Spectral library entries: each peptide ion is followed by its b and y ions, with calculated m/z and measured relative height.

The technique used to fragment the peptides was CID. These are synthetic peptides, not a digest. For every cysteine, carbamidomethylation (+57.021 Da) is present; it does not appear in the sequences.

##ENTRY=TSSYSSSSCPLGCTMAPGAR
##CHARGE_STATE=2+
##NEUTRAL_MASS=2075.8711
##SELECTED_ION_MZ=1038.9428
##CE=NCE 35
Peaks
303.178 [2] <y3>
400.230 [100] <y4>
439.182 [1] <b4>
471.267 [40] <y5>
517.250 [1] <y10²⁺>
526.214 [1] <b5>
602.308 [13] <y6>
613.246 [2] <b6>
689.307 [2] <y13²⁺>
700.278 [2] <b7>
703.356 [36] <y7>
776.339 [3] <y15²⁺>
787.310 [3] <b8>
819.855 [4] <y16²⁺>
863.386 [13] <y8>
901.387 [2] <y17²⁺>
920.408 [56] <y9>
947.341 [15] <b9>
1033.492 [2] <y10>
1044.394 [1] <b10>
1130.545 [95] <y11>
1157.478 [11] <b11>
1214.499 [3] <b12>
1290.575 [23] <y12>
1374.530 [7] <b13>
1377.607 [14] <y13>
1464.639 [12] <y14>
1475.578 [3] <b14>
1551.671 [7] <y15>
1606.618 [7] <b15>
1638.703 [6] <y16>
1677.655 [20] <b16>
1774.708 [1] <b17>
1801.767 [1] <y17>
1831.729 [1] <b18>
1902.767 [1] <b19>
//

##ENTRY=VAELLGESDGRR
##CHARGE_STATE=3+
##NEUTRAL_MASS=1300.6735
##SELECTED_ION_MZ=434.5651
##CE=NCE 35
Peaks
171.113 [10] <b2>
175.119 [1] <y1>
194.624 [1] <y3²⁺>
252.138 [1] <y4²⁺>
295.654 [1] <y5²⁺>
300.155 [3] <b3>
331.220 [1] <y2>
360.175 [1] <y6²⁺>
388.686 [23] <y7²⁺>
413.239 [4] <b4>
445.228 [12] <y8²⁺>
501.770 [16] <y9²⁺>
503.268 [1] <y4>
526.324 [4] <b5>
564.288 [1] <b11²⁺>
566.291 [100] <y10²⁺>
583.345 [1] <b6>
590.300 [1] <y5>
601.810 [33] <y11²⁺>
712.388 [1] <b7>
719.343 [1] <y6>
799.420 [1] <b8>
914.447 [1] <b9>
//

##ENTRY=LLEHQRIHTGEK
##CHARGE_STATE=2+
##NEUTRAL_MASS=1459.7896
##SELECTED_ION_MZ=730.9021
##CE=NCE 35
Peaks
227.175 [1] <b2>
276.155 [1] <y2>
333.177 [9] <y3>
342.687 [1] <y6²⁺>
356.218 [1] <b3>
389.222 [1] <b6²⁺>
420.738 [1] <y7²⁺>
434.225 [24] <y4>
445.764 [1] <b7²⁺>
484.767 [1] <y8²⁺>
493.277 [5] <b4>
514.293 [11] <b8²⁺>
553.297 [51] <y9²⁺>
564.817 [7] <b9²⁺>
571.283 [16] <y5>
593.328 [10] <b10²⁺>
617.818 [20] <y10²⁺>
621.336 [7] <b5>
657.849 [100] <b11²⁺>
674.360 [9] <y11²⁺>
684.367 [8] <y6>
777.437 [17] <b6>
840.469 [14] <y7>
890.521 [28] <b7>
968.527 [12] <y8>
1027.580 [38] <b8>
1105.586 [7] <y9>
1128.627 [4] <b9>
1185.649 [3] <b10>
1234.629 [2] <y10>
1314.691 [2] <b11>
1347.713 [1] <y11>
//

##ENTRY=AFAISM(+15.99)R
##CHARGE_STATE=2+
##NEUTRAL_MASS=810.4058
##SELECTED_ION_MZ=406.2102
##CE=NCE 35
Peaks
175.119 [3] <y1>
219.113 [40] <b2>
261.639 [1] <y4²⁺>
290.150 [28] <b3>
297.157 [5] <y5²⁺>
322.154 [3] <y2>
370.692 [7] <y6²⁺>
409.186 [1] <y3>
490.266 [2] <b5>
522.270 [34] <y4>
593.308 [100] <y5>
637.301 [1] <b6>
740.376 [1] <y6>
//

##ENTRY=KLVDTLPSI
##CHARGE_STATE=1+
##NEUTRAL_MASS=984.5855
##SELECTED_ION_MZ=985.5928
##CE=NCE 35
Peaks
316.187 [2] <y3>
341.255 [2] <b3>
429.271 [4] <y4>
456.282 [11] <b4>
530.318 [1] <y5>
557.329 [4] <b5>
645.345 [1] <y6>
670.413 [100] <b6>
744.414 [1] <y7>
767.466 [4] <b7>
854.498 [7] <b8>
857.498 [1] <y8>
//

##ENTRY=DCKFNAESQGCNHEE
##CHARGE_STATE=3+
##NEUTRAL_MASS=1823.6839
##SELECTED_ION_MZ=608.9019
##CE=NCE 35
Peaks
264.606 [1] <y4²⁺>
276.065 [10] <b2>
276.118 [10] <b4²⁺>
277.103 [2] <y2>
333.139 [1] <b5²⁺>
344.621 [6] <y5²⁺>
368.658 [2] <b6²⁺>
373.132 [10] <y6²⁺>
404.160 [4] <b3>
414.162 [6] <y3>
433.179 [38] <b7²⁺>
437.161 [20] <y7²⁺>
476.695 [24] <b8²⁺>
480.677 [39] <y8²⁺>
528.205 [18] <y4>
540.724 [26] <b9²⁺>
545.199 [14] <y9²⁺>
551.228 [10] <b4>
569.235 [22] <b10²⁺>
580.717 [9] <y10²⁺>
637.739 [3] <y11²⁺>
649.250 [7] <b11²⁺>
665.271 [11] <b5>
688.236 [21] <y5>
706.272 [5] <b12²⁺>
711.273 [7] <y12²⁺>
736.308 [16] <b6>
745.257 [100] <y6>
774.801 [4] <b13²⁺>
775.320 [28] <y13²⁺>
839.323 [25] <b14²⁺>
855.336 [2] <y14²⁺>
865.351 [31] <b7>
873.316 [16] <y7>
952.383 [8] <b8>
960.348 [31] <y8>
1080.442 [3] <b9>
1089.390 [1] <y9>
1137.463 [1] <b10>
1160.427 [1] <y10>
//

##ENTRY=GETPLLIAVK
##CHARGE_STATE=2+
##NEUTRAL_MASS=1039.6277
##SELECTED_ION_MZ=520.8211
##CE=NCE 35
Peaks
187.071 [14] <b2>
246.181 [3] <y2>
272.197 [1] <y5²⁺>
288.119 [42] <b3>
317.218 [24] <y3>
328.739 [1] <y6²⁺>
377.265 [15] <y7²⁺>
427.789 [62] <y8²⁺>
430.302 [9] <y4>
492.310 [2] <y9²⁺>
498.256 [3] <b5>
543.386 [4] <y5>
611.340 [6] <b6>
656.471 [3] <y6>
724.424 [21] <b7>
753.523 [100] <y7>
795.461 [4] <b8>
854.571 [49] <y8>
894.529 [13] <b9>
//

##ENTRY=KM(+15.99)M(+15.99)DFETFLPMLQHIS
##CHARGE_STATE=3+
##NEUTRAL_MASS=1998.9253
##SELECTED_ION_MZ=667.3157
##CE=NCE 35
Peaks
212.090 [1] <b3²⁺>
219.134 [1] <y2>
242.629 [1] <y4²⁺>
276.138 [1] <b2>
299.171 [1] <y5²⁺>
343.138 [1] <b5²⁺>
356.193 [5] <y3>
413.218 [49] <y7²⁺>
423.173 [2] <b3>
458.183 [2] <b7²⁺>
469.760 [11] <y8²⁺>
484.251 [5] <y4>
531.717 [30] <b8²⁺>
538.200 [3] <b4>
543.294 [6] <y9²⁺>
588.259 [93] <b9²⁺>
593.818 [8] <y10²⁺>
597.336 [10] <y5>
636.786 [10] <b10²⁺>
658.339 [28] <y11²⁺>
685.268 [2] <b5>
702.306 [11] <b11²⁺>
728.376 [4] <y6>
758.848 [17] <b12²⁺>
789.387 [3] <y13²⁺>
814.311 [4] <b6>
822.877 [21] <b13²⁺>
825.429 [100] <y7>
891.407 [40] <b14²⁺>
915.359 [5] <b7>
936.422 [4] <y15²⁺>
938.513 [9] <y8>
947.949 [15] <b15²⁺>
1062.427 [12] <b8>
1085.581 [1] <y9>
1175.511 [14] <b9>
1186.629 [1] <y10>
1403.604 [1] <b11>
//

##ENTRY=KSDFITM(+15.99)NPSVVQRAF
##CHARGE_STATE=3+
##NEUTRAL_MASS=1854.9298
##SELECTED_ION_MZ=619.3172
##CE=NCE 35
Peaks
197.116 [1] <y3²⁺>
216.134 [1] <b2>
237.123 [2] <y2>
261.145 [1] <y4²⁺>
296.160 [1] <b5²⁺>
310.679 [10] <y5²⁺>
331.161 [1] <b3>
346.684 [1] <b6²⁺>
360.214 [5] <y6²⁺>
393.224 [17] <y3>
420.202 [2] <b7²⁺>
452.256 [34] <y8²⁺>
477.223 [8] <b8²⁺>
478.230 [5] <b4>
509.277 [7] <y9²⁺>
521.283 [42] <y4>
525.750 [4] <b9²⁺>
569.266 [37] <b10²⁺>
582.795 [5] <y10²⁺>
591.314 [22] <b5>
620.352 [2] <y5>
633.319 [15] <y11²⁺>
668.334 [27] <b12²⁺>
689.861 [1] <y12²⁺>
692.361 [4] <b6>
719.420 [43] <y6>
732.364 [8] <b13²⁺>
763.395 [3] <y13²⁺>
806.452 [8] <y7>
810.414 [21] <b14²⁺>
820.909 [3] <y14²⁺>
839.397 [7] <b7>
845.933 [100] <b15²⁺>
864.425 [2] <y15²⁺>
903.505 [8] <y8>
953.440 [18] <b8>
1017.548 [2] <y9>
1050.492 [1] <b9>
1137.525 [3] <b10>
1236.593 [3] <b11>
1335.661 [1] <b12>
//

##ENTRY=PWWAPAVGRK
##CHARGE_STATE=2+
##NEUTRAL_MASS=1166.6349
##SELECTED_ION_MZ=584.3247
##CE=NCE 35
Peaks
265.674 [1] <y5²⁺>
284.139 [41] <b2>
303.214 [1] <y2>
314.200 [2] <y6²⁺>
349.719 [1] <y7²⁺>
360.235 [5] <y3>
442.759 [4] <y8²⁺>
459.304 [4] <y4>
470.219 [29] <b3>
511.272 [5] <b9²⁺>
530.341 [8] <y5>
535.798 [14] <y9²⁺>
541.256 [40] <b4>
627.394 [100] <y6>
638.309 [2] <b5>
698.431 [46] <y7>
709.346 [2] <b6>
808.414 [3] <b7>
865.436 [1] <b8>
884.510 [87] <y8>
1021.537 [2] <b9>
1070.589 [2] <y9>
//